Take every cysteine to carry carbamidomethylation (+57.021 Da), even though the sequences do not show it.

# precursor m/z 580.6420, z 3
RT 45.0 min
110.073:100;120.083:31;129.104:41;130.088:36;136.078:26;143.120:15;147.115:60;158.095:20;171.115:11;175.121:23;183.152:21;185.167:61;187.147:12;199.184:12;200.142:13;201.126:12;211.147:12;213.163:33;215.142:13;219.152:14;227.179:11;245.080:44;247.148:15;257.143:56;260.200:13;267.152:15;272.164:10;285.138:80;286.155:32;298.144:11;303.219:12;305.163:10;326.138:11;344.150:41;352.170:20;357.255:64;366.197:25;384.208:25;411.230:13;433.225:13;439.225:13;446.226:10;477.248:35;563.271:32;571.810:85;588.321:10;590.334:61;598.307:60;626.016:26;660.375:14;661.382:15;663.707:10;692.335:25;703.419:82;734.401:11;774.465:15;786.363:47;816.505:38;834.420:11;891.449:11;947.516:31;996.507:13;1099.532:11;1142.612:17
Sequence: HFVVDPGSSWRDPIK, probable
Elemental formula: C80H118N22O22
Calculated monoisotopic mass: 1738.8791 Da
Error: +14.4 ppm
Cleavages seen: 6 of 14
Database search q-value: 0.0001
Protein's organism: Brochothrix thermosphacta
Neutral mass: 1738.904 Da
Peak assignments: 110.073: immonium H | 120.083: immonium F | 129.104: y1-H2O | 130.088: y1-NH3 | 147.115: y1 | 257.143: a2 | 260.200: y2 | 285.138: b2 | 357.255: y3 | 366.197: b3-H2O | 384.208: b3 | 411.230: internal VVDP | 571.810: y10++ | 598.307: b5 | 692.335: b12++ | 1142.612: y10

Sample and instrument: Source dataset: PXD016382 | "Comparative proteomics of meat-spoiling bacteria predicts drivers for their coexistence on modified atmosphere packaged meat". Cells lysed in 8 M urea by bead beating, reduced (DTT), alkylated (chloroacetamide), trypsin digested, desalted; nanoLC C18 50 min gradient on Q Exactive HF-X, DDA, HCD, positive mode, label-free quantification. The sample: material: bacterial cells; medium: meat simulation medium; time: exponential growth phase. Enzyme used for proteolysis: trypsin. Instrument and fragmentation method: Q Exactive HF-X, HCD.